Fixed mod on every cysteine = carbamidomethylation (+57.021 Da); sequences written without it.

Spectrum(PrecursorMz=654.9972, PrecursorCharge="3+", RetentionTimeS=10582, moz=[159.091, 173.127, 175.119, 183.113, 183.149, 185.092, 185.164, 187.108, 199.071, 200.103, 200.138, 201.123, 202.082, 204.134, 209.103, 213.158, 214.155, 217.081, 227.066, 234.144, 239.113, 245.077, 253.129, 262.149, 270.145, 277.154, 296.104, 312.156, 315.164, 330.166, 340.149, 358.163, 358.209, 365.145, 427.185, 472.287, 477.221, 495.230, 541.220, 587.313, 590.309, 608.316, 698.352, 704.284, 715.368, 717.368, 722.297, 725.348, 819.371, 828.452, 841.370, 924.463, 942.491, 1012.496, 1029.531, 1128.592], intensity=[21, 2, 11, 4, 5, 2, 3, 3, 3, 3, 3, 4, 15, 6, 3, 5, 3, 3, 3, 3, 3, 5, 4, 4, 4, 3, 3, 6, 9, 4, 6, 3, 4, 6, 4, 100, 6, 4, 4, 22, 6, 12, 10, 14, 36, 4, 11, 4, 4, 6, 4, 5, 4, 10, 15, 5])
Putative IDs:
- EDLSNYIVSNIQDPLSR [0.99]
Mods: none | Formula: C84H135N23O31 | Monoisotopic mass: 1961.9694 Da | Error: +0.2 ppm | Bond coverage: 12 of 16 | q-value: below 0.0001 | Protein: Multidrug resistance protein MexB (mexB, P52002) | Organism: Pseudomonas aeruginosa | Precursor neutral mass: 1961.970 Da
Assignments:
mz,ion
472.287,y4
715.368,y6
587.313,y5
1029.531,y9
202.082,int. SN
704.284,b6-18
175.119,y1
722.297,b6
1012.496,y9-17
698.352,y6-17
315.164,int. LSN
828.452,y7
340.149,b3-18
365.145,int. SNY
1128.592,y10
245.077,b2
213.158,int. IV
942.491,y8
201.123,int. LS
262.149,y2
330.166,a3
183.113,int. LS-18
358.209,y3-17
427.185,b4-18
541.220,b5-18
227.066,b2-18
358.163,b3
277.154,int. YI
185.164,int. IV-28
187.108,int. VS
217.081,a2
173.127,int. LS-28

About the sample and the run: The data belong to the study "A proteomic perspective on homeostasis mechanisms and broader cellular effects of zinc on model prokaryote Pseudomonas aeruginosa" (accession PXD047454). The sample derives from Pseudomonas aeruginosa PAO1. Sample details: material: cells; medium: M9 minimal medium; time: 16 h (mid-log phase). The digest was prepared with trypsin. Recorded on Q Exactive.